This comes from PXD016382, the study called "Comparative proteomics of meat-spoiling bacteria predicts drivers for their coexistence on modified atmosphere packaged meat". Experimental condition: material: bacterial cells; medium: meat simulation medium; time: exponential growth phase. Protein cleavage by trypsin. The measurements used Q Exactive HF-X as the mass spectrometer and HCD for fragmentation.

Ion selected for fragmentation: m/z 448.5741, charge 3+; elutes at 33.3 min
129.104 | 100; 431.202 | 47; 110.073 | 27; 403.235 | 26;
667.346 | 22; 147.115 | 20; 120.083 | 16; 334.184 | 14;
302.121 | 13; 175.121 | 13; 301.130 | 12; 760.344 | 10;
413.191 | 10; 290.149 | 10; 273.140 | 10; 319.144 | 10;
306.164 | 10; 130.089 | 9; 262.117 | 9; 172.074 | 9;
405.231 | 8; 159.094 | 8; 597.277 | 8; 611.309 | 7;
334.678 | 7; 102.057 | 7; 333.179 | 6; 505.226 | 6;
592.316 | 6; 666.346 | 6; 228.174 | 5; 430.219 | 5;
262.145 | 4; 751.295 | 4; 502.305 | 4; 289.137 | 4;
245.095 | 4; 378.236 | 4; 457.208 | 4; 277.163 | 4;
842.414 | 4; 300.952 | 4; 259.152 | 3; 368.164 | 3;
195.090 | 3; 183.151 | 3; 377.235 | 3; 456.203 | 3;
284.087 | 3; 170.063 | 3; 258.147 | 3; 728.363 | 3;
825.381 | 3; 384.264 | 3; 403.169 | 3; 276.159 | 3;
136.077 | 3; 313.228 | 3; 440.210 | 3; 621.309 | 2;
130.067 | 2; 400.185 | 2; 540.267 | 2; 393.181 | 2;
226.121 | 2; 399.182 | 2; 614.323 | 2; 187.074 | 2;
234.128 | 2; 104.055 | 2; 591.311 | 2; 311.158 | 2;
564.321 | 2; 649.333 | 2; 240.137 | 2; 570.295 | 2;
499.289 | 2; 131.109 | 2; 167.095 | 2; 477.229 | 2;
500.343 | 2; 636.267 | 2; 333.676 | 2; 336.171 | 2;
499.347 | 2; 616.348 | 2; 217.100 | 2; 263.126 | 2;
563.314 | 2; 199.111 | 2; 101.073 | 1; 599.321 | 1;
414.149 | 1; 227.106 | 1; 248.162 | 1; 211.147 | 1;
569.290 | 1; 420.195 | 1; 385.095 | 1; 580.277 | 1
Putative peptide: KALADDNNVLDR
Posterior probability: 90%
Modifications: none | Formula: C55H94N18O21 | Theoretical neutral mass: 1342.6841 Da | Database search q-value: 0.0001 | Residues whose order the peaks leave open: K1-L3
Marked peaks: 175.12 (y1), 290.15 (y2), 313.23 (b3), 384.26 (b4), 403.24 (y3), 413.19 (b8-NH3 2+), 499.29 (b5), 502.31 (y4), 599.32 (y5-NH3), 614.32 (b6), 616.35 (y5), 728.36 (b7), 825.38 (b8-NH3), 842.41 (b8)